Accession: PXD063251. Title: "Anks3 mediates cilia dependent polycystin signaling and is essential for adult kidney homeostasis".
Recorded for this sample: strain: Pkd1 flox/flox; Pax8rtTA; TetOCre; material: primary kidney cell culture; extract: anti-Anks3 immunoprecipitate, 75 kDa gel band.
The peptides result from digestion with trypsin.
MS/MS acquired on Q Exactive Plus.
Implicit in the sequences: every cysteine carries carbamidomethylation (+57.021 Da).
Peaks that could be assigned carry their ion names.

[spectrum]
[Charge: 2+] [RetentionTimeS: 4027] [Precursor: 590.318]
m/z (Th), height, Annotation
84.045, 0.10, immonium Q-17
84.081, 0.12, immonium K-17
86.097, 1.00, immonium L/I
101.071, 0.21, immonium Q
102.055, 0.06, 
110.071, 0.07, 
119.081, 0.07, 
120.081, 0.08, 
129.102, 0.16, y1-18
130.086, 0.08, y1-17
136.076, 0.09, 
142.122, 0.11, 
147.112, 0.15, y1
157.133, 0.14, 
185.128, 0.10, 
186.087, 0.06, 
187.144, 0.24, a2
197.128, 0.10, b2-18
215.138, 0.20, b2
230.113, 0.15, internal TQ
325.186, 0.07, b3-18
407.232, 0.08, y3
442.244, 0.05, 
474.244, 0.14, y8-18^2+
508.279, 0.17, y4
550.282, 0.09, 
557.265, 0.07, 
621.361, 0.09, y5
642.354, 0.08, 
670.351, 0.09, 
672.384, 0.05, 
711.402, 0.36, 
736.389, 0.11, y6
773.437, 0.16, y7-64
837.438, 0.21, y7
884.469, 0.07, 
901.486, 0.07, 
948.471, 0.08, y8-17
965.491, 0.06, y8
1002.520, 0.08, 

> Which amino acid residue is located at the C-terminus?
Residue: lysine (K).

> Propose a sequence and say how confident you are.
ITQTDLTM[Oxidation]LK
How sure: 99%

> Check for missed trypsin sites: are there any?
Missed cleavages: none.